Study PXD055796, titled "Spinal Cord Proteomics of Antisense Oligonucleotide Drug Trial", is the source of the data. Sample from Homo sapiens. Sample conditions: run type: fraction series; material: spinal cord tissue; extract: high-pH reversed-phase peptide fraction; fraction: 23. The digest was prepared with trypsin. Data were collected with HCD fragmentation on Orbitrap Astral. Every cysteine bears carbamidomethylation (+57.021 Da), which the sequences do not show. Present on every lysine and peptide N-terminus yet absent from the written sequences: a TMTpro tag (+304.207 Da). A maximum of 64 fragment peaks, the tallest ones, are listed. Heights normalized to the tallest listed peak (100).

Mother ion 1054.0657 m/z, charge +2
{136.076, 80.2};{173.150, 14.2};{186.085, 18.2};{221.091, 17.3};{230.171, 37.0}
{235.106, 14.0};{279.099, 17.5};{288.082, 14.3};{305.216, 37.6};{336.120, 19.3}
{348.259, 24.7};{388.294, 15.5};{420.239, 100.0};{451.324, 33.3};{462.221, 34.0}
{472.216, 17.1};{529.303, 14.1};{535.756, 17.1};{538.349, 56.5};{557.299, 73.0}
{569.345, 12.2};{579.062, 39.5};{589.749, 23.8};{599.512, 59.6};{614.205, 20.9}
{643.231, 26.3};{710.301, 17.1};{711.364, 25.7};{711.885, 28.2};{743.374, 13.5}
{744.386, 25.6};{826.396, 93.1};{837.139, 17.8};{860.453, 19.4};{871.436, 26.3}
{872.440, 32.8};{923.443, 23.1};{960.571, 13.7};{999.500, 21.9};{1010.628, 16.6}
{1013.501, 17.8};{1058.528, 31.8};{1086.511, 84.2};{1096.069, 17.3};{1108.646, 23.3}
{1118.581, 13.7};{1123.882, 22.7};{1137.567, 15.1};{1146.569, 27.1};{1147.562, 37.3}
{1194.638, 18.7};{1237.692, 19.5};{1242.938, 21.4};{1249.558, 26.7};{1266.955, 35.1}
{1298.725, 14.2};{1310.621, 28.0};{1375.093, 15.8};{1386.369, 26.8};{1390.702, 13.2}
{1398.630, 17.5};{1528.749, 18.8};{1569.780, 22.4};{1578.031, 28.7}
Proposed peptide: DHWQQFYFLSK
How sure: 0.99
Modifications: only the fixed ones
Monoisotopic mass: 2106.1184 Da
Precursor mass error: -0.7 ppm
Source protein: F-box only protein 2 (FBXO2, Q9UK22)
Organism: Homo sapiens
Residues whose order the peaks leave open: Y7-L9
Explained peaks:
136.076,Y immonium
305.216,cleaved tag
420.239,b1
451.324,y1
529.303,a2
538.349,y2
557.299,b2
743.374,b3
871.436,b4
999.500,b5
1108.646,y6
1146.569,b6
1147.562,b6 isotope
1569.780,b9